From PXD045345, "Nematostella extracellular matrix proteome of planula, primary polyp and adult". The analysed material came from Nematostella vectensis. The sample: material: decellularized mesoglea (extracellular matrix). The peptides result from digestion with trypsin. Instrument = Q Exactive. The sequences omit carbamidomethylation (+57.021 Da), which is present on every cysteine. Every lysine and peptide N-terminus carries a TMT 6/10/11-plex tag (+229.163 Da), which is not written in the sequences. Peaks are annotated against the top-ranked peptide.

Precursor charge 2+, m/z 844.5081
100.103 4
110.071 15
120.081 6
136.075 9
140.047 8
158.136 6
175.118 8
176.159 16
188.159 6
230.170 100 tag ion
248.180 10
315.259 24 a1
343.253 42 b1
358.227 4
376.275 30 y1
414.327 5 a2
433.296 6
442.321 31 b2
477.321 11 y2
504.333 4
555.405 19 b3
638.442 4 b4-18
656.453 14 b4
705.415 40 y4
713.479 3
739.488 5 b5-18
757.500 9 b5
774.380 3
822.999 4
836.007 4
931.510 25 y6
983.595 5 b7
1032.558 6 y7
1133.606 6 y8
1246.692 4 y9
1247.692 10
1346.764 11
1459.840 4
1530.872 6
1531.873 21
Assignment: IVLTTPEPMTK - high
Chemical formula: C71[13C]8H136N14[15N]2O21S
Precursor mass error: +1.2 ppm
Cleavages seen: 8 of 10
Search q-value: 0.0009
Precursor neutral mass: 1687.002 Da
Stretches of unproven order: P6-E7, P8-M9